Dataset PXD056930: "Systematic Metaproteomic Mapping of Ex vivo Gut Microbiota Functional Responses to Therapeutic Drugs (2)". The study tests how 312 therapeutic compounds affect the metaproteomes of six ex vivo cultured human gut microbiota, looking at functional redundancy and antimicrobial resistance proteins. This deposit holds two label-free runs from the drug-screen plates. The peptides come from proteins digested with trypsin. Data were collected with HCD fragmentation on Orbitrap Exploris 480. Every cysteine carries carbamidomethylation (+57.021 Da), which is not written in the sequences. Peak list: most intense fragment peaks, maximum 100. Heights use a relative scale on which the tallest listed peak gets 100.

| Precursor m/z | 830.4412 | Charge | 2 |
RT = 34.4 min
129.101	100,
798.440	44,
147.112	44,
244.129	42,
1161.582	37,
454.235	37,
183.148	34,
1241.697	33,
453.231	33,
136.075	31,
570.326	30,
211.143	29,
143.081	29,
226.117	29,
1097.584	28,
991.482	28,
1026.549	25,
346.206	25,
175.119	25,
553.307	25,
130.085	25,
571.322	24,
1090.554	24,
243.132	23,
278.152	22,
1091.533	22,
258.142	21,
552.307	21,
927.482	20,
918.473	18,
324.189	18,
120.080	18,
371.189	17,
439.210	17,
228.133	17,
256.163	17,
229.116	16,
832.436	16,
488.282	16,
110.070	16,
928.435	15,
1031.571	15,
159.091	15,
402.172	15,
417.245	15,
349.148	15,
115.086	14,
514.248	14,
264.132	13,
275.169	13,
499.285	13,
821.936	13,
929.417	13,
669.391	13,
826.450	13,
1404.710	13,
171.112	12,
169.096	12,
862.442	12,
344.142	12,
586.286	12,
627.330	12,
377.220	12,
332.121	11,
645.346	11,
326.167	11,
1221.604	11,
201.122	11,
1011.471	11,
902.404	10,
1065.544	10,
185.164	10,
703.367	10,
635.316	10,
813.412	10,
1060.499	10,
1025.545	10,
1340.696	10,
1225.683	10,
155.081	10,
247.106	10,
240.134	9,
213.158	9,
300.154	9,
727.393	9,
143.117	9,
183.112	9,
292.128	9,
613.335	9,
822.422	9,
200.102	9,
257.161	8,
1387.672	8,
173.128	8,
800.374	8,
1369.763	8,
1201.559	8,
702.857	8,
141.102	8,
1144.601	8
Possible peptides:
1. AAIDKAVENLM[Oxidation]AAAQK (99%)
Mods: oxidation on M11 | Formula: C70H122N20O24S | Monoisotopic mass: 1658.8662 Da | Intensity explained: 42% | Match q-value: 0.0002 | Observed mass: 1658.868 Da | Residues whose order the peaks leave open: N9-L10
Assignments: 115.086 a2, 129.101 y1-H2O, 130.085 y1-NH3, 143.081 b2, 147.112 y1, 256.163 b3, 257.161 y2-H2O, 258.142 y2-NH3, 275.169 y2, 300.154 int. AID, 346.206 y3, 371.189 b4, 417.245 y4, 488.282 y5, 499.285 b5, 552.307 b6-H2O, 570.326 b6, 635.316 y6, 645.346 y12 2+, 669.391 b7, 702.857 y13 2+, 798.440 b8, 821.936 precursor-NH3 2+, 862.442 y8, 927.482 y9-CH4SO, 991.482 y9, 1025.545 b10, 1026.549 y10-CH4SO, 1090.554 y10, 1097.584 y11-CH4SO, 1161.582 y11, 1225.683 y12-CH4SO, 1387.672 y13-NH3, 1404.710 y13